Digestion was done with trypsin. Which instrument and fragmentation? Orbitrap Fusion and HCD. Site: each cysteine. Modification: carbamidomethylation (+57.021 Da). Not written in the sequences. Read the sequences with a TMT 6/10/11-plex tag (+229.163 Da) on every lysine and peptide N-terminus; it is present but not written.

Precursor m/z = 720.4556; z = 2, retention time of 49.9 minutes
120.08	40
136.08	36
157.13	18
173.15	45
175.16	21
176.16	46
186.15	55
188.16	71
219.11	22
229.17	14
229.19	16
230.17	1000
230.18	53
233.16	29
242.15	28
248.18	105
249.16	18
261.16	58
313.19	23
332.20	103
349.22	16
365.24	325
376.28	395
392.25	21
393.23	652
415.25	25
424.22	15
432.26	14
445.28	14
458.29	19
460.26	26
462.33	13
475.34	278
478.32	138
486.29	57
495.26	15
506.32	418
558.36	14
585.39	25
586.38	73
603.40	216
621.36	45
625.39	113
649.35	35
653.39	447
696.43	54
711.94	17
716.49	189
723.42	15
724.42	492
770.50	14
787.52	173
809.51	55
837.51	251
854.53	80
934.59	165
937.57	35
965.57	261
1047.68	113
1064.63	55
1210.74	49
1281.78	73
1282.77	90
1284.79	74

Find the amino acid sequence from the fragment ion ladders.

Neutral mass 1438.897 Da (precursor m/z 720.4556, 2+).

The y ions, taken from the C-terminus, build up from water plus a proton (19.018):
y1 376.28: +357.26 = K(+229.16)
y2 475.34: +99.06 = V
y3 603.40: +128.06 = Q
y4 716.49: +113.09 = L/I
y5 787.52: +71.03 = A
y6 934.59: +147.07 = F
y7 1047.68: +113.09 = L/I
MH+ exceeds the last y ion by 392.22, corresponding to Y with the terminal +229.16

Series: b; read from: N-terminus; start: a proton (1.007):
b1 393.23: +392.22 = Y with the terminal +229.16
b2 506.32: +113.09 = L/I
b3 653.39: +147.07 = F
b4 724.42: +71.03 = A
b5 837.51: +113.09 = L/I
b6 965.57: +128.06 = Q
b7 1064.63: +99.06 = V
Remainder from the last b ion to MH+ minus water: 357.26 = K(+229.16)

The peptide assignment is YLFALQVK, for which the calculated mass is 1438.895 Da. These steps cannot tell L from I.

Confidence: 99%
Peak annotations:
120.08	Imm-F
136.08	Imm-Y
219.11	internal FA
230.17	intact tag
233.16	internal LF-CO
242.15	internal LQ
261.16	internal LF
313.19	internal ALQ
332.20	internal LFA
365.24	a1
376.28	y1
393.23	b1
445.28	internal LFAL
460.26	internal FALQ
475.34	y2
478.32	a2
506.32	b2
585.39	y3-H2O
586.38	y3-NH3
603.40	y3
625.39	a3
653.39	b3
696.43	a4
711.94	precursor-NH3²⁺
716.49	y4
724.42	b4
770.50	y5-NH3
787.52	y5
809.51	a5
837.51	b5
934.59	y6
937.57	a6
965.57	b6
1047.68	y7
1064.63	b7